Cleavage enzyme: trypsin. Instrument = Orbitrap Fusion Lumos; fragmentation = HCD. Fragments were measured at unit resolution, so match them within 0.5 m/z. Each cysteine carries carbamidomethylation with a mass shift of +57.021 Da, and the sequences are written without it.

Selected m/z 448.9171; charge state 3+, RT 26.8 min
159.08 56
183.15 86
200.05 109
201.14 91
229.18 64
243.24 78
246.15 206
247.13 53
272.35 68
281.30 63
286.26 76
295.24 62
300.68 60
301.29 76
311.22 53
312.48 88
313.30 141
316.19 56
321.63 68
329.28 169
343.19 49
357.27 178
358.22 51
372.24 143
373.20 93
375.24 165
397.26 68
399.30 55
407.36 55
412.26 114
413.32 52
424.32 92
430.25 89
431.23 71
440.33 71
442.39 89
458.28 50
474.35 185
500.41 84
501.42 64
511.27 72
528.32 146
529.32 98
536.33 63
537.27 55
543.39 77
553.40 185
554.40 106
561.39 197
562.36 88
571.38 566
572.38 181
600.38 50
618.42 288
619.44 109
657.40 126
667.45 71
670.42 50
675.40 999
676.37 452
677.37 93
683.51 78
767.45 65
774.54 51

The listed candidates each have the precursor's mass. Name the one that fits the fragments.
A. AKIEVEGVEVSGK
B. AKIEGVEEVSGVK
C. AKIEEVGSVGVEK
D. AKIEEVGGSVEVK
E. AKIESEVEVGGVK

Answer: D (AKIEEVGGSVEVK). Counting the matched b and y ions gives 8 for A, 5 for B, 11 for C, 14 for D and 6 for E.

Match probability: 99%
Fragment annotation:
b2-NH3: 183.15
b2: 200.05
y2-NH3: 229.18
y2: 246.15
b5^2+: 286.26
b3-H2O: 295.24
b3: 313.30
y7-H2O^2+: 329.28
y3-H2O: 357.27
y3: 375.24
b4-H2O: 424.32
b4: 442.39
y4: 474.35
b5-H2O: 553.40
y5: 561.39
y5 isotope: 562.36
b5: 571.38
b5 isotope: 572.38
y6: 618.42
y6 isotope: 619.44
y7-H2O: 657.40
b6: 670.42
y7: 675.40
y7 isotope: 676.37
b8-NH3: 767.45
y8: 774.54